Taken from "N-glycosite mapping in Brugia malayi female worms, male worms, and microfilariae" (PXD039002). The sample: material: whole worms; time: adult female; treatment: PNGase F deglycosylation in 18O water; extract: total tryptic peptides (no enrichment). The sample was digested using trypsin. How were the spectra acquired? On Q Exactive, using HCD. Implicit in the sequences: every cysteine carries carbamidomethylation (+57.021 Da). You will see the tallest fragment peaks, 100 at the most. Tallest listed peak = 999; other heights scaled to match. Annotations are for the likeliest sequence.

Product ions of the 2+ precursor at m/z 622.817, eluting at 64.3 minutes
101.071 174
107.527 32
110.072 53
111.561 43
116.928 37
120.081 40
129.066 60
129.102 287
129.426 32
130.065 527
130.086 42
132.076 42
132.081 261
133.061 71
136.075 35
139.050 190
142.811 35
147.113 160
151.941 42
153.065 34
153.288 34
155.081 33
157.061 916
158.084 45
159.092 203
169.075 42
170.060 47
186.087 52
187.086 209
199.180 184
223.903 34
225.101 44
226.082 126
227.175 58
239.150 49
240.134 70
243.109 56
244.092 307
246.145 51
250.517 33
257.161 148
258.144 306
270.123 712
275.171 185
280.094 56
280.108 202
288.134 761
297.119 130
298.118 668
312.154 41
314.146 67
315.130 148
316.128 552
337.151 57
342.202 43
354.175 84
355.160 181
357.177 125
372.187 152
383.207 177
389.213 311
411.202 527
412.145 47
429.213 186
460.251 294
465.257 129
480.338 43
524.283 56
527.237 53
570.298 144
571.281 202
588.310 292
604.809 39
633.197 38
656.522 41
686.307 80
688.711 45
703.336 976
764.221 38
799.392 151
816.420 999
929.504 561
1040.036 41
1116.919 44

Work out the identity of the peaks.
147.113 (y(1) +K), 275.171 (y(2) +Q), 389.213 (y(3) +N), 460.251 (y(4) +A), 588.310 (y(5) +Q), 703.336 (y(6) +D), 816.420 (y(7) +L), 929.504 (y(8) +L), 465.257 (y(8)++), 316.128 (b(2) +EW), 429.213 (b(3) +L), 129.102 (y(1)-H2O), 130.086 (y(1)-NH3), 257.161 (y(2)-H2O), 258.144 (y(2)-NH3), 372.187 (y(3)-NH3), 571.281 (y(5)-NH3), 686.307 (y(6)-NH3), 799.392 (y(7)-NH3), 298.118 (b(2)-H2O), 411.202 (b(3)-H2O), 524.283 (b(4)-H2O), 288.134 (a(2)), 186.087 (int. AN), 199.180 (int. LL-CO), 227.175 (int. LL), 243.109 (int. NQ), 244.092 (int. DQ), 314.146 (int. QAN), 315.130 (int. DQA), 342.202 (int. LLD), 357.177 (int. LDQ), 101.071 (immonium Q), 159.092 (immonium W)

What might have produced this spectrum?
EWLLDQANQK
Confidence: 0.99

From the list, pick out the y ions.
y1, y2, y3, y4, y5, y6, y7 and y8.

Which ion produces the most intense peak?
The peak at m/z 816.420 is the ion y(7), which here means the last 7 residues (LDQANQK), charge 1+.

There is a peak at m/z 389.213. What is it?
Peak m/z 389.213 -> y(3): the last 3 residues (NQK), charge 1+.